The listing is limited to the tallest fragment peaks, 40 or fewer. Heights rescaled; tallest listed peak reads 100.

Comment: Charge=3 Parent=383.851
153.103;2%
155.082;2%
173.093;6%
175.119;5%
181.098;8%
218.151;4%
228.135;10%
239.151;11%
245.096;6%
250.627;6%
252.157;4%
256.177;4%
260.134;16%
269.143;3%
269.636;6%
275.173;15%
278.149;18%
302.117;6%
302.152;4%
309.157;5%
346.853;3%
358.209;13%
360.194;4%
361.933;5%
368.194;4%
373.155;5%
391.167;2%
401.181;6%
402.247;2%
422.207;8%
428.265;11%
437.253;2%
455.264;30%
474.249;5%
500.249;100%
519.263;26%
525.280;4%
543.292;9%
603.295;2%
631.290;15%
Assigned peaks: 218.151 y2 | 275.173 y3 | 422.207 y4 | 519.263 y5 | 260.134 y5²⁺ | 256.177 b2 | 500.249 b4 | 250.627 b4²⁺ | 631.290 b5 | 358.209 y4-CH4SO | 455.264 y5-CH4SO | 228.135 y5-CH4SO²⁺ | 239.151 b2-NH3 | 368.194 b3-NH3 | 603.295 a5 | 245.096 int PM[+15.9949] | 302.117 int PM[+15.9949]G | 373.155 int PM[+15.9949]GA | 401.181 int RED
Match: VREDMPM[+15.9949]GAK, probability 0.99
Chemical formula: C46H80N14O16S2; Share of listed intensity explained: 72%; Cleavages seen: 6 of 9; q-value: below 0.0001; Source protein: Large ribosomal subunit protein uL5 (rplE, Q5LW46); Position in protein: 87-96; Protein's organism: Ruegeria pomeroyi; Observed mass: 1148.531 Da; Residues the ladder does not order: V1-R2, E3-D4, A9-K10

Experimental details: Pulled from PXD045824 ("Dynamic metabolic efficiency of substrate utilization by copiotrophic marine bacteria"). The study's record names Alteromonas macleodii and Ruegeria pomeroyi DSS-3. The sample: strain: DSS-3; material: cells; medium: acetate. The proteins were cleaved with trypsin. MS/MS acquired on Orbitrap Fusion.